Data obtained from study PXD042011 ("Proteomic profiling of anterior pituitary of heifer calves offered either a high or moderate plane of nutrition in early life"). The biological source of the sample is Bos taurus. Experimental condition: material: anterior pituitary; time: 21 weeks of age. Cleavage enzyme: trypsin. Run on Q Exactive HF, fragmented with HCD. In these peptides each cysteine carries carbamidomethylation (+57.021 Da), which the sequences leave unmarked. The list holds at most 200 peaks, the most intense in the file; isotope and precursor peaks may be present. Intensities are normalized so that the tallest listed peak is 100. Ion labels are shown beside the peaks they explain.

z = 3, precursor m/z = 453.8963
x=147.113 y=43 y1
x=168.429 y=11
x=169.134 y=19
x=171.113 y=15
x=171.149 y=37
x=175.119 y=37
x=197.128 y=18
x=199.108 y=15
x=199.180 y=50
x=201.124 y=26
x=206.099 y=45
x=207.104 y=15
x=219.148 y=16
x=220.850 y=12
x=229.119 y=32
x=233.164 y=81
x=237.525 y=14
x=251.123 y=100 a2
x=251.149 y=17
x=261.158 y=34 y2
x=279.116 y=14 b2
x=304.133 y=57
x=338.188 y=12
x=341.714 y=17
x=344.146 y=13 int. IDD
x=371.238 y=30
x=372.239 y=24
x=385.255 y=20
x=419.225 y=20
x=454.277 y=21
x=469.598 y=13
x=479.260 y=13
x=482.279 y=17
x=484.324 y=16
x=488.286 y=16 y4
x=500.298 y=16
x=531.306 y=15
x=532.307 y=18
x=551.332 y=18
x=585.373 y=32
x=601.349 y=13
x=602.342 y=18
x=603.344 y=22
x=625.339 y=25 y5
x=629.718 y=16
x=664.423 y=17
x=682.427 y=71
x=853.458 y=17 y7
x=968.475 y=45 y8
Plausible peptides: {"MFIDDLHNLNK": "99%"}
PTMs: none; Molecular formula: C60H94N16O18S; Precursor mass error: +1.3 ppm; Source protein: Large ribosomal subunit protein mL51 (MRPL51, P0C2B6); Order not shown by the fragments: M1-F2, D5-L6, N8-L9